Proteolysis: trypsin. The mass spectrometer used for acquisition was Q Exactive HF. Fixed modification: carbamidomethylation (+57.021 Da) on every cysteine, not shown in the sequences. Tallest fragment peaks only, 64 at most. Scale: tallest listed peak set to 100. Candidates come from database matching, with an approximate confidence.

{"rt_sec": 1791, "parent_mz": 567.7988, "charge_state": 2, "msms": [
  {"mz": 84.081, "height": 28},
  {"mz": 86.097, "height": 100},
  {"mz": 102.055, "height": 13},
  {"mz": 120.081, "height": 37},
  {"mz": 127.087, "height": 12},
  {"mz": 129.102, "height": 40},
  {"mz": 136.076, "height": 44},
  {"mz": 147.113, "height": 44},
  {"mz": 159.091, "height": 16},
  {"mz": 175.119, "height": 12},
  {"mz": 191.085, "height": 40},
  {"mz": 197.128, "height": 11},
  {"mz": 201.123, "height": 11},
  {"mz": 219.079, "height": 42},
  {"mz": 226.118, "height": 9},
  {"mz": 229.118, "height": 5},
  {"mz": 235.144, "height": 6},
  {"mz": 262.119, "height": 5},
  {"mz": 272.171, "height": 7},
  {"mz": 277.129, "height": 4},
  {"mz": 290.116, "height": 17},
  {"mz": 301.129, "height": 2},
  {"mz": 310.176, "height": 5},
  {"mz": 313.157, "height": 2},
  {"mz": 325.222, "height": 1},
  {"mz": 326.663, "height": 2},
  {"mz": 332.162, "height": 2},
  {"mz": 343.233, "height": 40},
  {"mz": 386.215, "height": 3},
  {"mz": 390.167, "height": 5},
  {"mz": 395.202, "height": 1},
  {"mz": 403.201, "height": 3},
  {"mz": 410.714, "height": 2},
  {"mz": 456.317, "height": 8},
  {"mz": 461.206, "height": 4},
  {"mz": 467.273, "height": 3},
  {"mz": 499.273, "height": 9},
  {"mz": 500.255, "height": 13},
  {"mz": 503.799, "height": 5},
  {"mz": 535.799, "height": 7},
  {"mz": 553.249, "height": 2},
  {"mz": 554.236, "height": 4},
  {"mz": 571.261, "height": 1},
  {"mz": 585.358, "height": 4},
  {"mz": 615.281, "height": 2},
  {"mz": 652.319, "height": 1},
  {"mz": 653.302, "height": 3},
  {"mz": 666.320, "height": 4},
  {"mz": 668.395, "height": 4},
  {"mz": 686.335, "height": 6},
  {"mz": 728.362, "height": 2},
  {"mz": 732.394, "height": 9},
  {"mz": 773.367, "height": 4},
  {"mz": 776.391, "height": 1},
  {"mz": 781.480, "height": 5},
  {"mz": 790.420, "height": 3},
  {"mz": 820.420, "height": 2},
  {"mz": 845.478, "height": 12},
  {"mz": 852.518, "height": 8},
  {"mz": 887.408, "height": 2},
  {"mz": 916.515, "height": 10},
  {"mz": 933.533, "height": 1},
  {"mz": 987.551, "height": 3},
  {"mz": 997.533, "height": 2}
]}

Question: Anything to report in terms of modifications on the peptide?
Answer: Yes. To report: oxidation on M1 and oxidation on M5.

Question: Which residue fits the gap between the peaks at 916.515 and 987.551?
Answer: gap=71.036; residue=alanine (A); residue mass=71.037

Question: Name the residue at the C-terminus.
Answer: K (lysine).

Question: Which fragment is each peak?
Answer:
86.10	L/I immonium
147.11	y1
219.08	b2
191.09	a2
343.23	y3
129.10	y1-H2O
84.08	K-NH3 immonium
290.12	b3
102.06	E immonium
845.48	y7
197.13	internal-PV
916.52	y8
226.12	b3-CH4SO
732.39	y6
456.32	y4
852.52	y8-CH4SO
535.80	precursor-CH4SO^2
781.48	y7-CH4SO
390.17	internal-LM(ox)E
262.12	a3
668.40	y6-CH4SO
585.36	y5
461.21	internal-ALM(ox)E
987.55	y9
403.20	b4
728.36	b7-CH4SO
615.28	b6-CH4SO
332.16	internal-ALM(ox)
325.22	y3-H2O

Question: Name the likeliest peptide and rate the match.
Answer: M(ox)AALM(ox)ELPVK (prob. 99%)

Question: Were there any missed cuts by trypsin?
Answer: There are none.